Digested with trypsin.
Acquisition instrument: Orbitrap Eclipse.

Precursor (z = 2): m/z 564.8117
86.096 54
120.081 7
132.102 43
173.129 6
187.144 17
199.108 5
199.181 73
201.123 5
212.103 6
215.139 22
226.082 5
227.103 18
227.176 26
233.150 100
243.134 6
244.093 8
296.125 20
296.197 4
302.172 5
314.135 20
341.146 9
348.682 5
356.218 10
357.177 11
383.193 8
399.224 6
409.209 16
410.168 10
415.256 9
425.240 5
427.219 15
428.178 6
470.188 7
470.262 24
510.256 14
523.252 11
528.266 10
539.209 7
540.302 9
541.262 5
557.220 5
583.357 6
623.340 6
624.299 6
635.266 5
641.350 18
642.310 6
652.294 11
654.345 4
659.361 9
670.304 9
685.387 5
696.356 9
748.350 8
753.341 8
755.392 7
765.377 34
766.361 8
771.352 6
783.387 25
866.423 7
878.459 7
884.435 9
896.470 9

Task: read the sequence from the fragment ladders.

The precursor at m/z 564.8117 with charge 2+ has a neutral mass of 1127.609 Da.

y ladder, starting at 19.018 for water plus a proton, read from the C-terminus:
y1 132.102: +113.084 = L/I
y2 233.150: +101.048 = T
y? 659.361: +426.211 = residues left unassigned
Taking the last y ion from MH+ leaves 469.26 = residues left unassigned

b series, N-terminal residue first, counted from a proton (1.007):
b2 227.176: +226.169 = maybe L/I + L/I
b3 356.218: +129.042 = E
b4 470.262: +114.044 = N
b6 696.356: +226.094 = possibly E + P
b7 783.387: +87.031 = S
b8 896.470: +113.083 = L/I
Mass difference, last b ion to MH+ minus H2O: 214.14 = possibly L/I + T

Combined: [gap 226.169]EN[gap 226.094]SLTL. These steps give only the mass of each gap. Mass does not tell L from I, so L stands for either.

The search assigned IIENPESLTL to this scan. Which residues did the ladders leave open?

II accounts for the 226.169 gap (calc. 226.168).
PE accounts for the 226.094 gap (calc. 226.095).
Whole peptide: calculated 1127.607 Da, measured 1127.609.

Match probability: 99%
Peak annotations:
| m/z | ion |
|---|---|
| 86.10 | L/I immonium |
| 132.10 | y_1+ |
| 173.13 | internal SL-CO |
| 199.11 | internal PE-CO |
| 199.18 | a_2+ |
| 201.12 | internal SL |
| 212.10 | internal NP |
| 215.14 | y_2-H2O+ |
| 226.08 | internal EN-H2O |
| 227.10 | internal PE |
| 227.18 | b_2+ |
| 233.15 | y_2+ |
| 243.13 | internal IE |
| 244.09 | internal EN |
| 296.13 | internal PES-H2O |
| 302.17 | internal SLT |
| 314.14 | internal PES |
| 341.15 | internal ENP |
| 356.22 | b_3+ |
| 357.18 | internal IEN |
| 415.26 | y_4-H2O+ |
| 427.22 | internal PESL |
| 428.18 | internal NPES |
| 470.19 | internal ENPE |
| 470.26 | b_4+ |
| 528.27 | internal PESLT |
| 641.35 | y_6-H2O+ |
| 659.36 | y_6+ |
| 696.36 | b_6+ |
| 755.39 | y_7-H2O+ |
| 765.38 | b_7-H2O+ |
| 766.36 | b_7-NH3+ |
| 783.39 | b_7+ |
| 878.46 | b_8-H2O+ |
| 884.44 | y_8-H2O+ |
| 896.47 | b_8+ |